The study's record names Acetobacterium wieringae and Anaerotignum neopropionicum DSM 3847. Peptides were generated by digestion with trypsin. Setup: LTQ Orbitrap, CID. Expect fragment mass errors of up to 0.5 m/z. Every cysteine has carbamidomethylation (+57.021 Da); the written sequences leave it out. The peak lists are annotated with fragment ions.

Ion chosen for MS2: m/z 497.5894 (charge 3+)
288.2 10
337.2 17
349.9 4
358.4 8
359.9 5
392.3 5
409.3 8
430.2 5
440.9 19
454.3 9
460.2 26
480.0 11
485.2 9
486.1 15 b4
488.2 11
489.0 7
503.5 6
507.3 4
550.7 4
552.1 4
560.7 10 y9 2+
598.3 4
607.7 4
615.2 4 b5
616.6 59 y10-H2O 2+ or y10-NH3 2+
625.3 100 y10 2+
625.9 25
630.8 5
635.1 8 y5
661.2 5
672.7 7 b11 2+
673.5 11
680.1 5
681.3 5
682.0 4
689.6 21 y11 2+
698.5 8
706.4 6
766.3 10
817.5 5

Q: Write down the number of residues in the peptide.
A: 12 amino acid residues.

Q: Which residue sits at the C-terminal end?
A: That is lysine (K).

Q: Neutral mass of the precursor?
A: 1489.746 Da, the result of (m/z minus 1.00728) times 3.

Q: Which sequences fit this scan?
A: LKEDEQIKDNMK [0.99]

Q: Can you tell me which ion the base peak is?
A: m/z 625.3: y10 2+, the last 10 residues (EDEQIKDNMK), charge 2+.

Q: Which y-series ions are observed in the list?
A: y5, y9, y10 and y11.

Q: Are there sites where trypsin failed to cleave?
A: 2 altogether: after K2 and K8.

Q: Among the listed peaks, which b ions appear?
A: b4, b5 and b11.